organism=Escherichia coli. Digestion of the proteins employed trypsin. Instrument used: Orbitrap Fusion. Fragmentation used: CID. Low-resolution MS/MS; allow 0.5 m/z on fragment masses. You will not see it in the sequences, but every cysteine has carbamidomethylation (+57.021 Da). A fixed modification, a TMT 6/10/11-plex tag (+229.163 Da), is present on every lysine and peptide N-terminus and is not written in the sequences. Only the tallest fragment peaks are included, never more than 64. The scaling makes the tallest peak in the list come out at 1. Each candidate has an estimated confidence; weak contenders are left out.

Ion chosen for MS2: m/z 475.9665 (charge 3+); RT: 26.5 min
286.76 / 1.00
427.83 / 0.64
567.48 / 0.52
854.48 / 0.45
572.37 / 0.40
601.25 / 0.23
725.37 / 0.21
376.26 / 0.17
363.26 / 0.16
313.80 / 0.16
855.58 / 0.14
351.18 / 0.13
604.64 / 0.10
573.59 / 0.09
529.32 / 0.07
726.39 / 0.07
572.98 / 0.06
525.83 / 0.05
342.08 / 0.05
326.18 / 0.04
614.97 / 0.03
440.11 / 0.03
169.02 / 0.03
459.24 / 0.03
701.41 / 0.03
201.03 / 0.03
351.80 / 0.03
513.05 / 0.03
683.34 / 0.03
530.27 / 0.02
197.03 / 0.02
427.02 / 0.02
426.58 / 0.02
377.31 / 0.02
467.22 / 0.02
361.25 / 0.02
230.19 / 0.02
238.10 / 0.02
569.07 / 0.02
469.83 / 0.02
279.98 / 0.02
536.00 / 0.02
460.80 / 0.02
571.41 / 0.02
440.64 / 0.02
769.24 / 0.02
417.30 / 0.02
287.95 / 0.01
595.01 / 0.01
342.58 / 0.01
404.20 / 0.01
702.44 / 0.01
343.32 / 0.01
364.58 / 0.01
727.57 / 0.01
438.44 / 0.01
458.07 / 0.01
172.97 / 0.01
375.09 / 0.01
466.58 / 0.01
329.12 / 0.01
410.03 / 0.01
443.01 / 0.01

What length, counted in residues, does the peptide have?
The peptide is 9 residues long.

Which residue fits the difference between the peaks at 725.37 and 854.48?
A gap of 129.11 fits glutamate (E), residue mass 129.04.

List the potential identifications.
1. ADLPVEPVK (confidence 99%)

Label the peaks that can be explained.
376.26 [y1] | 572.37 [y3] | 286.76 [y3^2] | 701.41 [y4] | 351.18 [y4^2] | 529.32 [b3] | 313.80 [b4^2] | 725.37 [b5] | 363.26 [b5^2] | 854.48 [b6] | 427.83 [b6^2] | 525.83 [b8^2] | 467.22 [b7-18^2] | 377.31 [y1 isotope] | 530.27 [b3 isotope] | 702.44 [y4 isotope] | 726.39 [b5 isotope] | 855.58 [b6 isotope]

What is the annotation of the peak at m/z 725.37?
Peak m/z 725.37 -> b5: the first 5 residues (ADLPV), charge 1+.